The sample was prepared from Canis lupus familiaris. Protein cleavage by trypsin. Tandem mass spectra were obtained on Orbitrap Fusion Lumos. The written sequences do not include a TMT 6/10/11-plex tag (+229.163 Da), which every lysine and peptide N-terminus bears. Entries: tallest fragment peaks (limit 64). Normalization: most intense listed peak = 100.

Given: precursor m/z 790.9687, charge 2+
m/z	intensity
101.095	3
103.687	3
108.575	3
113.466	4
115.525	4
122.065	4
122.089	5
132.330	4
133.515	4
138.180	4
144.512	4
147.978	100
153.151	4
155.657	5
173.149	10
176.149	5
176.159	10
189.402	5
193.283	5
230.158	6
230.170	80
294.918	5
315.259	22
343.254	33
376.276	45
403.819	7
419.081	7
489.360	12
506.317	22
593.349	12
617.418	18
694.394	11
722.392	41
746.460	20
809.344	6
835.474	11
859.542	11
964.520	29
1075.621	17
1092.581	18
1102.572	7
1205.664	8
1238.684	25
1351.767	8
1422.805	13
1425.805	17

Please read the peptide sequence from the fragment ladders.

The precursor m/z of 790.9687 at charge 2+ translates to a neutral mass of 1579.923 Da.

Reading the y ions from the C-terminus, with water plus a proton (19.018) as the start:
y1 376.276: +357.258 = K(+229.16)
y2 489.360: +113.084 = L/I
y3 617.418: +128.058 = Q
y4 746.460: +129.042 = E
y5 859.542: +113.082 = L/I
y7 1075.621: +216.079 = a gap that may be C + L/I, or D + T, or E + S (this step gives no order)
y8 1238.684: +163.063 = Y
End of the y ladder to MH+: 342.25 = L/I with the terminal +229.16

b series (read from the N-terminus; start 1.007, a proton):
b1 343.254: +342.247 = L/I with the terminal +229.16
b2 506.317: +163.063 = Y
b3 593.349: +87.032 = S
b4 722.392: +129.043 = E
b5 835.474: +113.082 = L/I
b6 964.520: +129.046 = E
b7 1092.581: +128.061 = Q
b8 1205.664: +113.083 = L/I
From the end of the b ladder to the whole peptide (MH+, less water): 357.26 = K(+229.16)

For the matched peptide, LYSEIEQLK, the calculated mass is 1579.923 Da. These steps cannot tell L from I.

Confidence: 99%
Fragment ions: y1 376.276 | y2 489.360 | y3 617.418 | y4 746.460 | y5 859.542 | y7 1075.621 | y8 1238.684 | b1 343.254 | b2 506.317 | b3 593.349 | b4 722.392 | b5 835.474 | b6 964.520 | b7 1092.581 | b8 1205.664 | a1 315.259 | a4 694.394 | whole tag 230.170